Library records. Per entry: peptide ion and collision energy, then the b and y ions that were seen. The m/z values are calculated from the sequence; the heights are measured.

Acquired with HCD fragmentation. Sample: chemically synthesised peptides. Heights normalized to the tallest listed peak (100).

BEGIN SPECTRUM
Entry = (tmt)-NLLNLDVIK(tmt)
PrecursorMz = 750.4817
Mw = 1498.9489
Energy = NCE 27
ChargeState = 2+
344.213	27% <b1>
376.276	62% <y1>
457.297	40% <b2>
489.360	32% <y2>
570.381	49% <b3>
588.428	98% <y3>
684.424	26% <b4>
703.455	34% <y4>
797.508	28% <b5>
816.539	24% <y5>
912.535	100% <b6>
930.582	52% <y6>
1011.604	34% <b7>
1043.666	43% <y7>
1124.688	45% <b8>
1156.750	23% <y8>
END SPECTRUM

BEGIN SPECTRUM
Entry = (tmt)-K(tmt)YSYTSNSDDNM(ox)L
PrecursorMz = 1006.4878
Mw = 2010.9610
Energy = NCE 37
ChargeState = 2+
279.137	13% <y2>
393.180	3% <y3>
587.428	35% <b1>
594.837	17% <b6^2>
651.858	28% <b7^2>
695.374	16% <b8^2>
750.491	15% <b2>
752.888	50% <b9^2>
810.401	100% <b10^2>
837.523	16% <b3>
867.423	60% <b11^2>
1000.587	16% <b4>
1101.635	13% <b5>
1188.667	6% <b6>
1302.709	13% <b7>
1389.741	3% <b8>
1504.768	5% <b9>
1619.795	4% <b10>
1733.838	2% <b11>
END SPECTRUM

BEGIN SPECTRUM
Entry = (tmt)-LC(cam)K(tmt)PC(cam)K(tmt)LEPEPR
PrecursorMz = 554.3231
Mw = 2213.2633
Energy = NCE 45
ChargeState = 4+
175.119	47% <y1>
272.172	100% <y2>
343.254	10% <b1>
430.775	8% <b3^2>
492.300	6% <b6^3>
498.267	24% <y4>
503.285	7% <b2>
529.994	3% <b7^3>
559.317	2% <b5^2>
573.008	7% <b8^3>
605.359	2% <b9^3>
627.310	2% <y5>
648.374	2% <b10^3>
677.871	3% <y9^2>
740.394	3% <y6>
1354.735	3% <y9>
END SPECTRUM

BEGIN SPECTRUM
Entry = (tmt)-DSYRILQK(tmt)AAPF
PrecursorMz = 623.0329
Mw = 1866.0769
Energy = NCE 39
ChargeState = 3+
166.086	11% <y1>
263.139	100% <y2>
334.176	8% <y3>
345.197	40% <b1>
376.200	18% <b4^2>
432.229	12% <b2>
489.285	2% <b6^2>
502.311	3% <y7^2>
553.314	7% <b7^2>
595.292	9% <b3>
718.435	5% <y10^2>
731.943	7% <b8^2>
761.951	14% <y11^2>
762.471	17% <y5>
767.461	8% <b9^2>
802.980	5% <b10^2>
890.530	3% <y6>
977.562	2% <b6>
1105.620	6% <b7>
END SPECTRUM

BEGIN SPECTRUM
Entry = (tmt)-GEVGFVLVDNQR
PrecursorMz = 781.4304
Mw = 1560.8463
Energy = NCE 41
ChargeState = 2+
175.119	35% <y1>
287.192	14% <b1>
303.178	9% <y2>
416.234	52% <b2>
417.220	100% <y3>
515.303	17% <b3>
532.247	11% <y4>
572.324	37% <b4>
631.316	6% <y5>
719.393	71% <b5>
744.400	7% <y6>
818.461	53% <b6>
843.468	5% <y7>
931.545	28% <b7>
990.537	4% <y8>
1030.613	6% <b8>
1047.558	15% <y9>
1145.640	10% <b9>
1146.627	13% <y10>
1259.683	2% <b10>
1275.669	3% <y11>
END SPECTRUM

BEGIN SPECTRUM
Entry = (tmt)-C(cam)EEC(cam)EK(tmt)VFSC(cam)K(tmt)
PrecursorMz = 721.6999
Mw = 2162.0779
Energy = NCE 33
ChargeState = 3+
376.276	63% <y1>
390.201	32% <b1>
519.243	42% <b2>
536.306	37% <y2>
613.870	68% <y6^2>
623.338	74% <y3>
647.812	100% <b6^2>
678.391	11% <y7^2>
697.346	95% <b7^2>
758.407	42% <y8^2>
770.407	89% <y4>
770.881	47% <b8^2>
808.317	21% <b4>
814.397	26% <b9^2>
822.928	47% <y9^2>
869.475	42% <y5>
887.449	42% <y10^2>
894.412	16% <b10^2>
937.359	32% <b5>
END SPECTRUM

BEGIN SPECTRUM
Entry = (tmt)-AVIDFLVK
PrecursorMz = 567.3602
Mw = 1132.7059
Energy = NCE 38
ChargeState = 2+
147.113	37% <y1>
246.181	29% <y2>
301.207	9% <b1>
359.265	4% <y3>
400.276	16% <b2>
506.334	8% <y4>
513.360	11% <b3>
628.387	100% <b4>
775.455	90% <b5>
888.539	41% <b6>
987.608	6% <b7>
END SPECTRUM

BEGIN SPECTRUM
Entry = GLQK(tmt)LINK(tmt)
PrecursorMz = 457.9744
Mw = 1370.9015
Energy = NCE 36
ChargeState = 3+
171.113	17% <b2>
299.171	6% <b3>
328.718	18% <b4^2>
376.276	28% <y1>
385.260	3% <b5^2>
490.319	100% <y2>
537.376	15% <y5^2>
601.405	9% <y6^2>
603.403	34% <y3>
656.429	17% <b4>
716.487	12% <y4>
769.513	6% <b5>
END SPECTRUM